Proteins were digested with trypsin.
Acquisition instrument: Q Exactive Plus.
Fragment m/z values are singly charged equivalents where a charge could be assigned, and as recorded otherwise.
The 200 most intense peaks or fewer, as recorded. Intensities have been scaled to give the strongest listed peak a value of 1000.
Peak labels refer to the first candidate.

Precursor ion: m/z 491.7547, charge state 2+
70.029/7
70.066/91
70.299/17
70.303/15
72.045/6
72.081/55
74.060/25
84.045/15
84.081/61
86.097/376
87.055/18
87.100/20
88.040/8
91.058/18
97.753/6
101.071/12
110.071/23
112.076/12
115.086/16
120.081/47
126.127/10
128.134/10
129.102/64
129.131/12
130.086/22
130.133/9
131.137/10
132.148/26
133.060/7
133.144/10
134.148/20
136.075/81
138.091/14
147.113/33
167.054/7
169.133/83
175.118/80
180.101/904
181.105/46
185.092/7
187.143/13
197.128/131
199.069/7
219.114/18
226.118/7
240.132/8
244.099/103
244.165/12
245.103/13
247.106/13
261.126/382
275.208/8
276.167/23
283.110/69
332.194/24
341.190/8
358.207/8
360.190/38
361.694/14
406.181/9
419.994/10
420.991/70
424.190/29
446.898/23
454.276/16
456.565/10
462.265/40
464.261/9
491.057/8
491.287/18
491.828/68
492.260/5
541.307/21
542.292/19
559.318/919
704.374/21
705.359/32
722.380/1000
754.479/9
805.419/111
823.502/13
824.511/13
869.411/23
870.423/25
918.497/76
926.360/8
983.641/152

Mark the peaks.
175.12: y1 +R | 276.17: y2 +T | 462.27: y4 +SV | 559.32: y5 +P | 722.38: y6 +Y | 361.69: y6^2 | 869.41: y7 +M(ox) | 261.13: b2 +LM(ox) | 424.19: b3 +Y | 358.21: y3-17 | 541.31: y5-18 | 542.29: y5-17 | 704.37: y6-18 | 705.36: y6-17 | 805.42: y7-64 | 197.13: b2-64 | 360.19: b3-64 | 406.18: b3-18 | 185.09: PS internal | 70.07: imm(P) | 72.08: imm(V) | 74.06: imm(T) | 86.10: imm(L/I) | 136.08: imm(Y) | 87.10: imm(L/I)+i

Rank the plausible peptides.
LM(ox)YPSVTR
Probability correct: 0.99
Alternative assignments: none close

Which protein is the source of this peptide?
Peptidoglycan-binding protein (BKM63_12800, A0A1J7BRU3), residues 600 to 607; the same sequence is also encoded elsewhere (other genes: 1).

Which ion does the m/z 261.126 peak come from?
Identity of m/z 261.126: b2 - the first 2 residues (LM), charge 1+.